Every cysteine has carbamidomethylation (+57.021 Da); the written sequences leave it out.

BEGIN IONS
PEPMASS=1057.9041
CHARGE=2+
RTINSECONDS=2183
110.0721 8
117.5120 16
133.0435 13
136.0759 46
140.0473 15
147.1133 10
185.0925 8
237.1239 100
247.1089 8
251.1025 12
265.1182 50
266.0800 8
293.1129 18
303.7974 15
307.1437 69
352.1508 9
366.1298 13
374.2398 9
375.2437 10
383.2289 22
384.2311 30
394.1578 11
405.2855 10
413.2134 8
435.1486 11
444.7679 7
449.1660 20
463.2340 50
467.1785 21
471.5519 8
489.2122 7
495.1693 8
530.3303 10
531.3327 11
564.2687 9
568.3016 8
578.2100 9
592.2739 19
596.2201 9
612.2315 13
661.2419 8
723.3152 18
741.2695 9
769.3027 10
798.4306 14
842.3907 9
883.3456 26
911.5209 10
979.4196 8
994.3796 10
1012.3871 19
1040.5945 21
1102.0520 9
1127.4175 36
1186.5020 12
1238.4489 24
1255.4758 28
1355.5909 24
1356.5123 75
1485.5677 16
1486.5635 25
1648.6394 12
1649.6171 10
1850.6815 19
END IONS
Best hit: TYSDYETQDECMEGVCK (near certain)
Calculated mass: 2113.7915 Da | Precursor error: +1.0 ppm | Intensity explained: 68% | Bond coverage: 14 of 16 | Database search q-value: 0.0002 | Protein: Enhancer of rudimentary homolog (LOC116308959, A0A6P8J6D1) | Location: 43-59 | Neutral mass: 2113.794 Da | Order taken from the database: T1-Y2, G14-V15
Labelled peaks: 133.0435 [imm C(cam)], 136.0759 [imm Y], 147.1133 [y1], 237.1239 [a2], 247.1089 [b2-H2O], 251.1025 [internal-YS], 265.1182 [b2], 293.1129 [internal-YE], 307.1437 [y2], 352.1508 [b3], 366.1298 [internal-YSD], 394.1578 [internal-YET], 449.1660 [b4-H2O], 463.2340 [y4], 467.1785 [b4], 495.1693 [internal-SDYE], 592.2739 [y5], 612.2315 [b5-H2O], 723.3152 [y6], 741.2695 [b6-H2O], 883.3456 [y7], 994.3796 [y8-H2O], 1012.3871 [y8], 1127.4175 [y9], 1238.4489 [y10-NH3], 1255.4758 [y10], 1356.5123 [y11], 1485.5677 [y12], 1486.5635 [y12 isotope], 1648.6394 [y13], 1850.6815 [y15]

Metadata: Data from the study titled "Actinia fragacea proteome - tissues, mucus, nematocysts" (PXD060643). Sample source (organism): Actinia fragacea. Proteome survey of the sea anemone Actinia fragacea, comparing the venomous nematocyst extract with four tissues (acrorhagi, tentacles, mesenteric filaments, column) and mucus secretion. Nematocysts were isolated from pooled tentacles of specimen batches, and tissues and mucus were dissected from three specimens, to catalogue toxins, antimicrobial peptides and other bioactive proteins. Conditions of this sample: extract: SDT buffer protein extract, trypsin digest. Proteolysis: trypsin. MS2 spectra: HCD, acquired on Q Exactive HF.